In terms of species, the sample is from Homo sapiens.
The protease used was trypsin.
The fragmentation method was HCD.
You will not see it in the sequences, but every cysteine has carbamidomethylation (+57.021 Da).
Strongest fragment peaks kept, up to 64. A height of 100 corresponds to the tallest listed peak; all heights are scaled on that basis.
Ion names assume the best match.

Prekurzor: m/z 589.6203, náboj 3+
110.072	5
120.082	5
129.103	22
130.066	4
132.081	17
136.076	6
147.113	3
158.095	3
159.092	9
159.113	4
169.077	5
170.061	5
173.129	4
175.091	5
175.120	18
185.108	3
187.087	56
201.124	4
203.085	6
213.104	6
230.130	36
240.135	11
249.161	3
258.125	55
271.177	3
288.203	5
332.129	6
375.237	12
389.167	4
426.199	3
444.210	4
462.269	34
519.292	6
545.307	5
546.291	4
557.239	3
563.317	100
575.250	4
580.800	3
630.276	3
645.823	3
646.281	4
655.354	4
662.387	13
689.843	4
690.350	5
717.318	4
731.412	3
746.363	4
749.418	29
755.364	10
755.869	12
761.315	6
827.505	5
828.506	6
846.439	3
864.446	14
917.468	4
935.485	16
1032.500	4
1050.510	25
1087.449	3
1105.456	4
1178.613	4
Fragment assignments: 158.095 is y1-NH3; 159.092 is Imm-W; 173.129 is VT-CO internal; 175.091 is MA-CO internal; 175.120 is y1; 201.124 is VT internal; 203.085 is MA internal; 230.130 is a2; 258.125 is b2; 271.177 is y2-NH3; 288.203 is y2; 332.129 is MAE internal; 375.237 is y3; 389.167 is b3; 444.210 is AEKD internal; 462.269 is y4; 545.307 is y5-H2O; 546.291 is y5-NH3; 563.317 is y5; 580.800 is y11-H2O^2+; 662.387 is y6; 689.843 is y13^2+; 690.350 is y13^2+ 13C; 731.412 is y7-H2O; 746.363 is y14-H2O^2+; 749.418 is y7; 755.364 is y14^2+; 755.869 is y14^2+ 13C; 846.439 is y8-H2O; 864.446 is y8; 917.468 is y9-H2O; 935.485 is y9; 1032.500 is y10-H2O; 1050.510 is y10; 1087.449 is b10-H2O; 1105.456 is b10; 1178.613 is y11
Likeliest peptide: AWMAEKDAN[Deamidated]SVTSSLR
Assignment confidence: almost certain
Calculated mass: 1765.8305 Da | Mass error: +4.8 ppm | Taxon: Homo sapiens | Stretches of unproven order: A1-W2, A4-E5